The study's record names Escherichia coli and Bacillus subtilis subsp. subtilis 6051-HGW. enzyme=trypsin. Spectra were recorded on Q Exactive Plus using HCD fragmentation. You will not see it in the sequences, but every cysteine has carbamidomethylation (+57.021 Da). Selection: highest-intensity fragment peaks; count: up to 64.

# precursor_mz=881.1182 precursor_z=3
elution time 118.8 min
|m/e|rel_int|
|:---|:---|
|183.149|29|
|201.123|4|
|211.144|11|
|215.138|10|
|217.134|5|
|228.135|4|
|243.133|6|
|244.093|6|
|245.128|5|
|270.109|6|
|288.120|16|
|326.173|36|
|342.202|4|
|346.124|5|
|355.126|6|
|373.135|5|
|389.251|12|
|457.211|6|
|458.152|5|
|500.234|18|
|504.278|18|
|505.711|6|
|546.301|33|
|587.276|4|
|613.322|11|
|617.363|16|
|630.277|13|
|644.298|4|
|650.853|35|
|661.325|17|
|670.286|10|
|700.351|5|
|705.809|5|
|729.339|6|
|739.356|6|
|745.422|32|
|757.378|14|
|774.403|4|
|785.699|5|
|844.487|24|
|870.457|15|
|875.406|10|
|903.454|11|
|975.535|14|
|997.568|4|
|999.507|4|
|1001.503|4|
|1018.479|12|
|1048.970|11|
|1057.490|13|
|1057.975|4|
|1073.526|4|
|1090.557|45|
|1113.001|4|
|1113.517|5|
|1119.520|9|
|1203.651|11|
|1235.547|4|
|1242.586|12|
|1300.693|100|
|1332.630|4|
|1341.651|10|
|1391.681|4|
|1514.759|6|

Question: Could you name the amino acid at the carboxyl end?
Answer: That is arginine (R).

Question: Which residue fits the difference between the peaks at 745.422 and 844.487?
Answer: The separation is 99.065, consistent with valine (V) at residue mass 99.068.

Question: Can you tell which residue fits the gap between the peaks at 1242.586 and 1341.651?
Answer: The gap equals 99.065 and corresponds to valine (V), which has a residue mass of 99.068.

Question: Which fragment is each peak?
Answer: 389.25 y3 +LTR, 504.28 y4 +D, 617.36 y5 +I, 745.42 y6 +Q, 844.49 y7 +V, 975.54 y8 +M, 1090.56 y9 +D, 1203.65 y10 +I, 1300.69 y11 +P, 650.85 y11²⁺, 500.23 b5, 613.32 b6 +L, 700.35 b7 +S, 757.38 b8 +G, 870.46 b9 +I, 999.51 b10 +E, 1242.59 b12 +QD, 1341.65 b13 +V, 1073.53 y9-NH3, 739.36 b8-H2O, 183.15 int(PI-CO), 201.12 int(LS), 211.14 int(PI), 215.14 int(LT), 228.14 int(VQ), 243.13 int(IE), 244.09 int(QD), 326.17 int(PID), 342.20 int(IDL), 355.13 int(EQD-H2O), 373.14 int(EQD), 457.21 int(PIDM)

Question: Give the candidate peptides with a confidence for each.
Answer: AIEDALSGIEQDVPIDMVQIDLTR (99%)

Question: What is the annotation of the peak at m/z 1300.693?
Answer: m/z 1300.693, ion y11, the last 11 residues (PIDMVQIDLTR), charge 1+.

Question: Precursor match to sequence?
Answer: We calculate m/z 881.1178, so the error is +0.4 ppm.

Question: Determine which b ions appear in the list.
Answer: b5, b6, b7, b8, b9, b10, b12 and b13.

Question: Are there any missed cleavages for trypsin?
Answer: Zero missed sites.